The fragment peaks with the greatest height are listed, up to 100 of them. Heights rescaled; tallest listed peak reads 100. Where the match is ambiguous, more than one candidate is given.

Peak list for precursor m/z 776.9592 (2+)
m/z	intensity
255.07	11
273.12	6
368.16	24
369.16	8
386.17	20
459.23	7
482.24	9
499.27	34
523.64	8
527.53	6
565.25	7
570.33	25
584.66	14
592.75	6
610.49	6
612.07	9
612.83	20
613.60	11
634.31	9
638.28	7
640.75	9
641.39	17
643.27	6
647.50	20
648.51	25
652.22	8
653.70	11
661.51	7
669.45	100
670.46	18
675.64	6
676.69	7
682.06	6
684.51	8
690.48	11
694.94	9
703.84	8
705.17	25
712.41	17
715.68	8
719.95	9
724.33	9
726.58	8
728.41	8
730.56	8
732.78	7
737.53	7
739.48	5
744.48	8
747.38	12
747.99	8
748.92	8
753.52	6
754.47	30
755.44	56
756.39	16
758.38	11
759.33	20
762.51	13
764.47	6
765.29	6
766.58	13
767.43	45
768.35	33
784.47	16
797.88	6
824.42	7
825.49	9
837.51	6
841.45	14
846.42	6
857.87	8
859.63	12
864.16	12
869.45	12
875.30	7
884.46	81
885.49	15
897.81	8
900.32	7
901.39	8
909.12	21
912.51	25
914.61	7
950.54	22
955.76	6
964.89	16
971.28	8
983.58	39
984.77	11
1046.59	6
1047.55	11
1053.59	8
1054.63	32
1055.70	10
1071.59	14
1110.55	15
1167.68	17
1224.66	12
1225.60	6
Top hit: (+43.01)-AASILAAKDPLQALK (prob. 0.90)
Molecular formula: C69H121N19O21; Backbone bonds with an ion: 10 of 14; Protein match: Uncharacterized protein (BAE27_15905, A0A1E7YYZ8); Residues: 107-121; Order taken from the database: P10-L11, Q12-K15
Ions assigned: 669.45 y6 | 884.46 b9 | 983.58 y9 | 499.27 b5 | 1054.63 y10 | 912.51 y8 | 570.33 b6 | 368.16 b4-H2O | 386.17 b4 | 670.46 y6 isotope | 641.39 b7 | 1167.68 y11 | 784.47 y7 | 885.49 b9 isotope | 984.77 y9 isotope | 255.07 b3-H2O | 1055.70 y10 isotope | 719.95 y14 2+ | 369.16 b4-H2O isotope | 684.51 y13 2+ | 459.23 y4 | 273.12 b3

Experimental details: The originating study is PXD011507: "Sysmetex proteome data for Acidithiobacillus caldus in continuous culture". Sample species: Acidithiobacillus caldus. Sample conditions: strain: DSM 8584; genome: GCF_000175575.2; setting: axenic continuous culture, 38 °C; medium: Mackintosh basal salt medium with 5 mM potassium tetrathionate, pH 2.0. Digestion enzyme: trypsin. Spectra were recorded on LTQ Orbitrap Elite using CID fragmentation. The fragment scans are low resolution (about ±0.5 m/z).